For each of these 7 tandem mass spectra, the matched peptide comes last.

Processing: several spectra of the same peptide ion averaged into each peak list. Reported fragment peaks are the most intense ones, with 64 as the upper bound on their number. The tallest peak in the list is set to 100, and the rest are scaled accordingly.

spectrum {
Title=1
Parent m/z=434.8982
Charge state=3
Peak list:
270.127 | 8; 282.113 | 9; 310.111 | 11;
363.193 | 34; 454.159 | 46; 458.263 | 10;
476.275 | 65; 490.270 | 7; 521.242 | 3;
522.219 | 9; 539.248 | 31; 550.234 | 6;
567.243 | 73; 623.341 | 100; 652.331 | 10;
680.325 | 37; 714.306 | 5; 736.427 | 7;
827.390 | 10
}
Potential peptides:
1. GSHGDIIFLTSR - confident
Molecular formula: C57H91N17O18
Intensity explained: 92%
Stretches of unproven order: G1-H3, G4-D5, T10-R12
What each peak is:
ion	m/z
y3 +TSR	363.19
y4 +L	476.28
y5 +F	623.34
y6 +I	736.43
b3 +GSH	282.11
b5 +GD	454.16
b6 +I	567.24
b7 +I	680.33
b8 +F	827.39
y4-H2O	458.26
a6	539.25
a7	652.33
int HGD	310.11

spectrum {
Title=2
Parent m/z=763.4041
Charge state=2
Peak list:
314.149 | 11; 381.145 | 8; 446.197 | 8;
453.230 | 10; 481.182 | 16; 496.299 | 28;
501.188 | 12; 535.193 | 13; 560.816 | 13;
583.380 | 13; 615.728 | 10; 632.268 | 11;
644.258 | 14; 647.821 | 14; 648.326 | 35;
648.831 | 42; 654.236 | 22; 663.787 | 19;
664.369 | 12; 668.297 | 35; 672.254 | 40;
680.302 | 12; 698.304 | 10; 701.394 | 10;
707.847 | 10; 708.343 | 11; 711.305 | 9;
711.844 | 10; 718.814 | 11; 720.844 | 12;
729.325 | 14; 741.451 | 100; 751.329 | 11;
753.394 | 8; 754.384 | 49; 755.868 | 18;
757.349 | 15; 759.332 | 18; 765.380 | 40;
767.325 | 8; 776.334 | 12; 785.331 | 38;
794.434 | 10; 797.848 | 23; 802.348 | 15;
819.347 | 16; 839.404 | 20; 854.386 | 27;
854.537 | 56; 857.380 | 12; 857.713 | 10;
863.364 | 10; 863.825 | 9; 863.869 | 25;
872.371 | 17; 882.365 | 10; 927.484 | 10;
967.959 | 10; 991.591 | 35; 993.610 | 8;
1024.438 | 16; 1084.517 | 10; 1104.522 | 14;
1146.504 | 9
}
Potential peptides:
1. EEFEHISAPVLVR - confident
Molecular formula: C69H108N18O21
Intensity explained: 39%
Stretches of unproven order: E1-F3, P9-R13
What each peak is:
ion	m/z
y5	583.38
y7 +SA	741.45
y8 +I	854.54
y9 +H	991.59
y9++	496.30
y10++ +E	560.82
b4	535.19
b5 +H	672.25
b6 +I	785.33
b7 +S	872.37
b5-H2O	654.24
b6-H2O	767.33
a5	644.26
a6	757.35
prec-H2O++	754.38

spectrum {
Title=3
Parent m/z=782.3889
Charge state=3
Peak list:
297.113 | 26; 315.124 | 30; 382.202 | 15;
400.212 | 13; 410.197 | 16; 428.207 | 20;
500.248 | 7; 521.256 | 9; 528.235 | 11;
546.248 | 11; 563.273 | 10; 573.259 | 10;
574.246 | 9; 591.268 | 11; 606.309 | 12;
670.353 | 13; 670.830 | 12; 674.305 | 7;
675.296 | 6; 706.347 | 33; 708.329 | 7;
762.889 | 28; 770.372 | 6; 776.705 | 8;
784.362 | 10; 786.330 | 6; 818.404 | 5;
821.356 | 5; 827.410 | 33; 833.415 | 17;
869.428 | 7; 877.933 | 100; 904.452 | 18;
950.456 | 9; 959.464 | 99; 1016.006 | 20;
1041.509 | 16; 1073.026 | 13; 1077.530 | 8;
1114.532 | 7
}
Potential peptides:
1. EANLYTEIAEGIHAYGITSHR - confident
Molecular formula: C103H157N29O34
Intensity explained: 88%
Stretches of unproven order: E1-A2, G11-I12, G16-I17, T18-R21
What each peak is:
ion	m/z
y4	500.25
y6 +GI	670.35
y7 +Y	833.42
y8 +A	904.45
y9 +H	1041.51
y9++	521.26
y11++ +GI	606.31
y12++ +E	670.83
y13++ +A	706.35
y14++ +I	762.89
y15++ +E	827.41
y16++ +T	877.93
y17++ +Y	959.46
y18++ +L	1016.01
y19++ +N	1073.03
b3 +EAN	315.12
b4 +L	428.21
b5 +Y	591.27
b7 +TE	821.36
y15-H2O++	818.40
y17-H2O++	950.46
b3-H2O	297.11
b4-H2O	410.20
b5-H2O	573.26
b5-NH3	574.25
b6-H2O	674.31
b6-NH3	675.30
a4	400.21
a5	563.27
prec-NH3+++	776.71

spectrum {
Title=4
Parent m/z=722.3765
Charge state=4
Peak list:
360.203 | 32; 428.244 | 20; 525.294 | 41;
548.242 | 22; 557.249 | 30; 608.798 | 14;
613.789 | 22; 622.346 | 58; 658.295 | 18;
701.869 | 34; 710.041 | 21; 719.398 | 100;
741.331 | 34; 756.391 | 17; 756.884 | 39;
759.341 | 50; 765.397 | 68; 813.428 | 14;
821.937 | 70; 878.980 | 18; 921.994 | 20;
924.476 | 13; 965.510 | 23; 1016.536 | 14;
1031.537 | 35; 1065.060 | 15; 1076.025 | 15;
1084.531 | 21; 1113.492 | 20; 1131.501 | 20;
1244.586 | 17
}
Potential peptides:
1. EKPSTDTPTSSLLQNQKPSQPPPPPSK - fairly confident
Molecular formula: C125H204N34O44
Intensity explained: 86%
Stretches of unproven order: E1-D6, P8-T9, Q14-K17, P18-Q20, P24-K27
What each peak is:
ion	m/z
y4	428.24
y5 +P	525.29
y6 +P	622.35
y7 +P	719.40
y7++	360.20
y10 +PSQ	1031.54
y14++	765.40
y15++ +L	821.94
y17++ +SL	921.99
y18++ +S	965.51
y20+++ +PT	710.04
b6	658.30
b7 +T	759.34
b11	1131.50
b12 +L	1244.59
b20++	1084.53
y14-H2O++	756.39
y14-NH3++	756.88
y15-NH3++	813.43
b7-H2O	741.33
b11-H2O	1113.49
b11-H2O++	557.25
b12-H2O++	613.79
b20-NH3++	1076.03

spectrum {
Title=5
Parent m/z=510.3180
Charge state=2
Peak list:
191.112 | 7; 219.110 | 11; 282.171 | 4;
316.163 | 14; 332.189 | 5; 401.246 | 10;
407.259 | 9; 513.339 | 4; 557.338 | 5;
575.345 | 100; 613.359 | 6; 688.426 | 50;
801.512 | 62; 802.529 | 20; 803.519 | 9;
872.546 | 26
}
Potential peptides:
1. FALLPAFLK - confident
Molecular formula: C53H82N10O10
Intensity explained: 94%
Stretches of unproven order: P5-A6, F7-K9
What each peak is:
ion	m/z
y3 +FLK	407.26
y5 +PA	575.35
y6 +L	688.43
y7 +L	801.51
y8 +A	872.55
b2 +FA	219.11
b3 +L	332.19
b6 +LPA	613.36
a2	191.11
int LPA	282.17
int PAF	316.16
y7 13C	802.53
y7 13C2	803.52

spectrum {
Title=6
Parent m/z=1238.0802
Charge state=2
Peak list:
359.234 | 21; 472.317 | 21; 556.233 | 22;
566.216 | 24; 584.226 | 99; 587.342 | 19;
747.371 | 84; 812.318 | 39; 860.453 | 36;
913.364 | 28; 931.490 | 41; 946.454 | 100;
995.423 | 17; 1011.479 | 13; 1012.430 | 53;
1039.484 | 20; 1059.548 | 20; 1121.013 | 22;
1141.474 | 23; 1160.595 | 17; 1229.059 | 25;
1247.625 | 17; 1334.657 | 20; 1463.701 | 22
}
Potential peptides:
1. FSYGEPMTVESSTQAIC[Carbamidomethyl]DLALR - confident
Molecular formula: C106H167N27O37S2
Intensity explained: 96%
Stretches of unproven order: F1-S2, G4-E5, P6-M7, A20-R22
What each peak is:
ion	m/z
y3 +ALR	359.23
y4 +L	472.32
y5 +D	587.34
y6 +C[Carbamidomethyl]	747.37
y7 +I	860.45
y8 +A	931.49
y9 +Q	1059.55
y10 +T	1160.60
y11 +S	1247.63
y12 +S	1334.66
y13 +E	1463.70
y17++	946.45
y19++ +GE	1039.48
y20++ +Y	1121.01
b5	584.23
b7 +PM	812.32
b8 +T	913.36
b9 +V	1012.43
b10 +E	1141.47
b5-H2O	566.22
a5	556.23
prec-H2O++	1229.06

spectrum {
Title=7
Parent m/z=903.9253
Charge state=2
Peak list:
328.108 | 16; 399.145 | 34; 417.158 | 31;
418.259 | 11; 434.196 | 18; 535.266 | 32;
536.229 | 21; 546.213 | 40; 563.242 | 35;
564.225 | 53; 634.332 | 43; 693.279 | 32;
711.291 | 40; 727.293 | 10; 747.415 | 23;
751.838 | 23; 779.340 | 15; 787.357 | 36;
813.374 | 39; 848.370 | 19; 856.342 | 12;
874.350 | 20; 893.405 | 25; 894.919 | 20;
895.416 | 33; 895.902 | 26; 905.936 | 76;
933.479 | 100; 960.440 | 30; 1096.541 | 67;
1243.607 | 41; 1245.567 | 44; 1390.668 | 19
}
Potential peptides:
1. EESAFFYGEISEGTLK - fairly confident
Molecular formula: C82H119N17O29
Intensity explained: 60%
Stretches of unproven order: E1-A4, G8-E9, S11-E12, G13-K16
What each peak is:
ion	m/z
y4	418.26
y6 +SE	634.33
y7 +I	747.42
y9 +GE	933.48
y10 +Y	1096.54
y11 +F	1243.61
y12 +F	1390.67
b4	417.16
b5 +F	564.23
b6 +F	711.29
b7 +Y	874.35
b3-H2O	328.11
b4-H2O	399.15
b5-H2O	546.21
b6-H2O	693.28
b7-H2O	856.34
a5	536.23
prec-H2O++	894.92
prec-H2O++ 13C	895.42

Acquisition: The biological source of the sample is Zea mays. Ions fragmented via CID.